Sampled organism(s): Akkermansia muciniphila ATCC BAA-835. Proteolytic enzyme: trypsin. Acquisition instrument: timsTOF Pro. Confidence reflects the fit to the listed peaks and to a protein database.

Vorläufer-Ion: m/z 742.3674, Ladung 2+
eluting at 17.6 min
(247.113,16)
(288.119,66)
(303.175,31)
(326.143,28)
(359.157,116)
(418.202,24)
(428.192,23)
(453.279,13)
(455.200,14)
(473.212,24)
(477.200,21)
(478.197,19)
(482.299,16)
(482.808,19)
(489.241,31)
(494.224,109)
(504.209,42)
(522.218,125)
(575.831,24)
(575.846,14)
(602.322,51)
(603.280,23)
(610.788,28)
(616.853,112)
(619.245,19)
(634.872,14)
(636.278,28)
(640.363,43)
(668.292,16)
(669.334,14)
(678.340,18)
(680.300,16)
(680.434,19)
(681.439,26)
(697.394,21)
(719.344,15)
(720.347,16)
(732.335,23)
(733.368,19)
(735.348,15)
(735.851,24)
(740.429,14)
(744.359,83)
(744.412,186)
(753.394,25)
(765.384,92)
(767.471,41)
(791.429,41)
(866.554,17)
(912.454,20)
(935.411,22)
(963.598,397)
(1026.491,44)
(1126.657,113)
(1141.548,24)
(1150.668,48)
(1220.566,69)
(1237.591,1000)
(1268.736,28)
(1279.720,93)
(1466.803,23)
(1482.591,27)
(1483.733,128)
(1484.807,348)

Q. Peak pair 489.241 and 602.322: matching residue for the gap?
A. Taking the difference yields 113.081, in agreement with leucine or isoleucine (L/I), residue mass 113.084.

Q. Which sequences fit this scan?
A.
  FVPNNFYIADQR (almost certain)

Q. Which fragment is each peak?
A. 303.175 = y2, 326.143 = int PNN, 418.202 = y3, 473.212 = int PNNF, 489.241 = y4, 602.322 = y5, 610.788 = y10-NH3(2+), 636.278 = int PNNFY, 719.344 = b6, 733.368 = precursor-H2O(2+), 765.384 = y6, 912.454 = y7, 1026.491 = y8, 1220.566 = y10-NH3, 1237.591 = y10, 1483.733 = precursor
Another precursor seems to contribute: SEAAYPVSGLLIHK (2+), giving 288.119 = b3, 359.157 = b4, 522.218 = b5, 767.471 = y7, 963.598 = y9, 1126.657 = y10, 1268.736 = y12